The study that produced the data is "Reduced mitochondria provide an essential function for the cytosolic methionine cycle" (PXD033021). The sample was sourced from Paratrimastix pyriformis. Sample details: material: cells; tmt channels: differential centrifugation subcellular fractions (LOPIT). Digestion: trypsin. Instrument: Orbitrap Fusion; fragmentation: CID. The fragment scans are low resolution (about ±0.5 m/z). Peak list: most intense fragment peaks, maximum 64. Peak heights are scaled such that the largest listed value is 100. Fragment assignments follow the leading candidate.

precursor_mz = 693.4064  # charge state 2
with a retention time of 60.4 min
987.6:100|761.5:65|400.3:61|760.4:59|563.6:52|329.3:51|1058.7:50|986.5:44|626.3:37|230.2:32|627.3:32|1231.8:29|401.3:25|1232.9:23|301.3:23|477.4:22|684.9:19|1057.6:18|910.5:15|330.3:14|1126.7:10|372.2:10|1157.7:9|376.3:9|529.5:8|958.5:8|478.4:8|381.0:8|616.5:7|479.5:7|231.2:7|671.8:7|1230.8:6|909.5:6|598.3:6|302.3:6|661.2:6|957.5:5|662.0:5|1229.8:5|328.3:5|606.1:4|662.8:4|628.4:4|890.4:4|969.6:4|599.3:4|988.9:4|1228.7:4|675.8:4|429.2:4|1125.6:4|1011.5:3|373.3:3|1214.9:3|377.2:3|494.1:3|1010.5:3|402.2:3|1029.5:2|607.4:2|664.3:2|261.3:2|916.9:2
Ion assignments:
* 400.3 = b2
* 760.4 = y5
* 329.3 = b1
* 986.5 = y7
* 626.3 = b4
* 301.3 = a1
* 477.4 = y2
* 1057.6 = y8
* 372.2 = a2
* 376.3 = y1
* 529.5 = y8^2
* 478.4 = y2 13C
* 909.5 = b7
* 598.3 = a4
* 377.2 = y1 13C
* 1010.5 = b8
Top candidate: (+229.16)-VAPEPGETK(+229.16)
Reliability: firm, 99%
Modifications: a TMT 6/10/11-plex tag on the N-terminus and a TMT 6/10/11-plex tag on K9 | Elemental formula: C56[13C]8H106N12[15N]2O19 | Calculated monoisotopic mass: 1384.7968 Da | Bond coverage: 5 of 8 | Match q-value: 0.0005 | Protein: Nucleolar GTP-binding protein 2 (PAPYR_4925, A0ABQ8UL22) | Protein positions: 354-362 | Species: Paratrimastix pyriformis | Order not fixed by the main ion series: P3-E4, P5-E7